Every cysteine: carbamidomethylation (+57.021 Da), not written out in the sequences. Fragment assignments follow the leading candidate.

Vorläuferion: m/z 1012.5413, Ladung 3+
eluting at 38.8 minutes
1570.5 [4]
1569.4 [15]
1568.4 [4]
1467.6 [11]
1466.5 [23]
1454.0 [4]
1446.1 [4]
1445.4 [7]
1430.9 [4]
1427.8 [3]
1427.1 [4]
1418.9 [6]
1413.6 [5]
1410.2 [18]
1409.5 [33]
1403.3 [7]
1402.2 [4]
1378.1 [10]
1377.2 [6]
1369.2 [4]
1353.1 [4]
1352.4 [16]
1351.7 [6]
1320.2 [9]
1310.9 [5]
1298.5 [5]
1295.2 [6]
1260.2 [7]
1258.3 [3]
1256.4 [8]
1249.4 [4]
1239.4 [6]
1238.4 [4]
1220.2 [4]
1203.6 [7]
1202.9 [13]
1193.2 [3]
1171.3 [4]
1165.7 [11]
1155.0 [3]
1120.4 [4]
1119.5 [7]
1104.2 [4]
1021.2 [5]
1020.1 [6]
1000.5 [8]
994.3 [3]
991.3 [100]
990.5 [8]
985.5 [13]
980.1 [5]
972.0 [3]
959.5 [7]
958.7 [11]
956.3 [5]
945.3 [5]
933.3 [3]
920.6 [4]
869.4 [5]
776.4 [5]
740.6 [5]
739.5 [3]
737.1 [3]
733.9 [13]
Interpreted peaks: 733.9 y13++; 869.4 y16++; 933.3 y8; 958.7 b19++; 990.5 y18++; 1104.2 y21++; 1119.5 y10; 1120.4 y10 isotope; 1202.9 y23++; 1256.4 y11; 1260.2 y24++; 1295.2 b25++; 1409.5 b27++; 1466.5 y13; 1467.6 y13 isotope
Possible peptides:
- KASQTNPTGGILEEAAPIHVSNIM(ox)LIDAK picked at isotope +1 [0.55]
- KASQ(deam)TNPTGGILEEAAPIHVSNIM(ox)LIDAK [0.25]
- KASQTN(deam)PTGGILEEAAPIHVSNIM(ox)LIDAK [0.05]
From protein: Large ribosomal subunit protein uL24 (rplX, A0A2T5IP82)

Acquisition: The sample comes from Trichococcus patagoniensis. The sample: strain: DSM 18806T; material: cells; treatment: growth at 0 °C; extract: French press lysate, in-gel tryptic digest; fraction: gel slice d. The protease here was trypsin. Spectra from LTQ Orbitrap, fragmentation method CID. Expect fragment mass errors of up to 0.5 m/z.